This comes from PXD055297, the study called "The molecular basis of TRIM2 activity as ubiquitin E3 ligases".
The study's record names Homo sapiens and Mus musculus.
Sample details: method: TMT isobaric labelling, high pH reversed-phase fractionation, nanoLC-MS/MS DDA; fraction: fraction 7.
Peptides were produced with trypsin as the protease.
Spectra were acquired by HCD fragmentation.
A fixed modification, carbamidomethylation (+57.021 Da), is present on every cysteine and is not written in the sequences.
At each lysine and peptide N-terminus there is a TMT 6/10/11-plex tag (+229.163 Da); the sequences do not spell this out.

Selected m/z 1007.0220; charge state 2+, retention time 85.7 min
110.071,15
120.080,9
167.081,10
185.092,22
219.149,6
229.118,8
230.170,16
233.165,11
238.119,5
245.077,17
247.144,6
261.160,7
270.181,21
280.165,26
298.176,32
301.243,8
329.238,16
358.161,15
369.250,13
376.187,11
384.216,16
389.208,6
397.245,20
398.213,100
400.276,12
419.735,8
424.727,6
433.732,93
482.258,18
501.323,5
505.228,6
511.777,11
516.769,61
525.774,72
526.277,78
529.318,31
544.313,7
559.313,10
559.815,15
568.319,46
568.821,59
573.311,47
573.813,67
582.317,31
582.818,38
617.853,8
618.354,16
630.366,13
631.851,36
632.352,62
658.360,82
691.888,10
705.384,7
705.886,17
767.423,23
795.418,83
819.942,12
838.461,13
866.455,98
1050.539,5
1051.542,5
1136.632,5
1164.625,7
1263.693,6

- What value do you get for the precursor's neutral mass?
  Neutral mass = 2 × (m/z − 1.00728) = 2012.029 Da.

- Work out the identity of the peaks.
    329.238 b1 +V
  400.276 b2 +A
  529.318 b3 +E
  658.360 b4 +E
  795.418 b5 +H
  866.455 b6 +A
  1050.539 b8 +PS
  525.774 b8++
  582.317 b9++ +I
  631.851 b10++ +V
  705.384 b11++ +F
  229.118 y2-H2O
  358.161 y3-H2O
  516.769 b8-H2O++
  573.311 b9-H2O++
  301.243 a1
  501.323 a3
  630.366 a4
  767.423 a5
  838.461 a6
  280.165 PSI-H2O internal
  298.176 PSI internal
  376.187 FID internal
  397.245 PSIV internal
  505.228 FIDE internal
  544.313 PSIVF internal
  110.071 immonium H
  120.080 immonium F
  230.170 intact tag
  526.277 b8++ 13C
  582.818 b9++ 13C
  1051.542 b8 13C

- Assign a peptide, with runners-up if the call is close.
  VAEEHAPSIVFIDEID
ID confidence: 99%

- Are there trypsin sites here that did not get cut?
  Missed cleavages: none.